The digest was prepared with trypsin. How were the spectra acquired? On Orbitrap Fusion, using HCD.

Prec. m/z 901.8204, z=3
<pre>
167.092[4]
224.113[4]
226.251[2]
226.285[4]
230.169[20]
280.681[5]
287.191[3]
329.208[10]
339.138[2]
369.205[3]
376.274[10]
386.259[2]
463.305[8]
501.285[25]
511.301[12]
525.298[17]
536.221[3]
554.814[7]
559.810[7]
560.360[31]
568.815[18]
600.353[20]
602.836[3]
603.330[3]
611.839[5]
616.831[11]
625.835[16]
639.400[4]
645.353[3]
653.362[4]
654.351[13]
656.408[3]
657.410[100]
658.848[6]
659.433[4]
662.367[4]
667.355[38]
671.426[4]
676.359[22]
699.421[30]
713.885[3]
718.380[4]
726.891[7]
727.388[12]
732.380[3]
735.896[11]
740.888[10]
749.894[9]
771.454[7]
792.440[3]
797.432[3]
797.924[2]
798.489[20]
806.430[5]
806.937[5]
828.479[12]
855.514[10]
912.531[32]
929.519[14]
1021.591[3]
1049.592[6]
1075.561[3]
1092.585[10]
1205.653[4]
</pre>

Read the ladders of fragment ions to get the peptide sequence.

The precursor's neutral mass is 2702.439 Da, given m/z 901.8204 and charge 3+.

y ions, from the C-terminus, starting at water plus a proton (19.018):
y1 376.274: +357.256 = K(+229.16)
y2 463.305: +87.031 = S
y3 560.360: +97.055 = P
y4 657.410: +97.050 = P
y5 771.454: +114.044 = N
y6 828.479: +57.025 = G
y7 929.519: +101.040 = T
y8 1092.585: +163.066 = Y
Gap between the last y ion and the whole peptide (MH+): 1610.86 = a stretch of undetermined residues

b series read N-terminus first; origin at a proton (1.007):
b1 287.191: +286.184 = G with the terminal +229.16
b2 386.259: +99.068 = V
b3 501.285: +115.026 = D
b4 600.353: +99.068 = V
b5 699.421: +99.068 = V
b6 798.489: +99.068 = V
b7 855.514: +57.025 = G
b8 912.531: +57.017 = G
b9 1049.592: +137.061 = H

Across the two ladders, b 1049.592 to the complement of y 1092.585: 562.28 = a stretch of undetermined residues

Result: (tmt)-GVDVVVGGH<562.28>YTGNPPSK(tmt), incomplete where a mass is shown.

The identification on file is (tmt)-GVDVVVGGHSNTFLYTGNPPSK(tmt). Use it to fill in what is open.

562.28 Da is SNTFL, whose residues add up to 562.275.
Whole peptide: calculated 2702.443 Da, measured 2702.439.

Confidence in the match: confident
Annotation: intact tag 230.169, y3(2+) 280.681, b1 287.191, y4(2+) 329.208, internal HSN 339.138, y1 376.274, b2 386.259, y2 463.305, b3 501.285, b9(2+) 525.298, b10-18(2+) 559.810, y3 560.360, b10(2+) 568.815, b4 600.353, b11-18(2+) 616.831, b11(2+) 625.835, y4-18 639.400, y4 657.410, b12-18(2+) 667.355, a5 671.426, b12(2+) 676.359, b5 699.421, y11(2+) 727.388, b13-18(2+) 740.888, b13(2+) 749.894, y5 771.454, b14-18(2+) 797.432, b14-17(2+) 797.924, b6 798.489, b14(2+) 806.430, b14(2+) iso1 806.937, y6 828.479, b7 855.514, b8 912.531, y7 929.519, a9 1021.591, b9 1049.592, y8-17 1075.561, y8 1092.585